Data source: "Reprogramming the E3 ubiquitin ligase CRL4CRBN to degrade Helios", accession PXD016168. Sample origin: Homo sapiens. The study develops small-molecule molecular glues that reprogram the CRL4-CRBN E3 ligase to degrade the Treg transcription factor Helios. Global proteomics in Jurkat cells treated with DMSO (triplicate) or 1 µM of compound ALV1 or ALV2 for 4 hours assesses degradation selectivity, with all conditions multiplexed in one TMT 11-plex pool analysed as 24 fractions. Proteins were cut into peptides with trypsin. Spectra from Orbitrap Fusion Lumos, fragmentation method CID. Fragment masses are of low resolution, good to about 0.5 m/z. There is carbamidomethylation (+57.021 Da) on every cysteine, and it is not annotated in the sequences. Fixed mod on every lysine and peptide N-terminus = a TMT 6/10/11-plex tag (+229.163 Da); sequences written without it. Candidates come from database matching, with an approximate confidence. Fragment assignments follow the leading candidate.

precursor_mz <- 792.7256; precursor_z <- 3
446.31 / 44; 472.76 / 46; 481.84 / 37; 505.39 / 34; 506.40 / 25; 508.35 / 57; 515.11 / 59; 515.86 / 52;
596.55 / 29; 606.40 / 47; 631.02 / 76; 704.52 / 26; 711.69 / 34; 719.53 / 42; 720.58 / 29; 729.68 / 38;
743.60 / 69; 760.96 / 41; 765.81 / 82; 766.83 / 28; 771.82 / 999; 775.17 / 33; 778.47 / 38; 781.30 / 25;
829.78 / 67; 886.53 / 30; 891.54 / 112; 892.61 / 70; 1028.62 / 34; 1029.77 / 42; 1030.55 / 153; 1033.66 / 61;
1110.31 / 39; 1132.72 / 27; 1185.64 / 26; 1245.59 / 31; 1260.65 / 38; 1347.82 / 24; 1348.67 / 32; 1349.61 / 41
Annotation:
y2 +EK 505.39
y3 +T 606.40
y4 +L 719.53
y6 +GD 891.54
y6++ 446.31
y7 +H 1028.62
y8++ +Y 596.55
b9 1185.64
b10 +Y 1348.67
b11++ +H 743.60
b12++ +G 771.82
y6 isotope 892.61
Rank 1: EFVTGM[+15.9949]SGMYHGDLTEK
Chance of being right: 75%
Other candidates: EFVTGMSGM[+15.9949]YHGDLTEK (20%)
Positional isomers that this scan does not fully resolve.
Protein: TBC1 domain family member 9B (TBC1D9B, Q66K14); Residues: 903-919; Species: Homo sapiens; Measured neutral mass: 2375.155 Da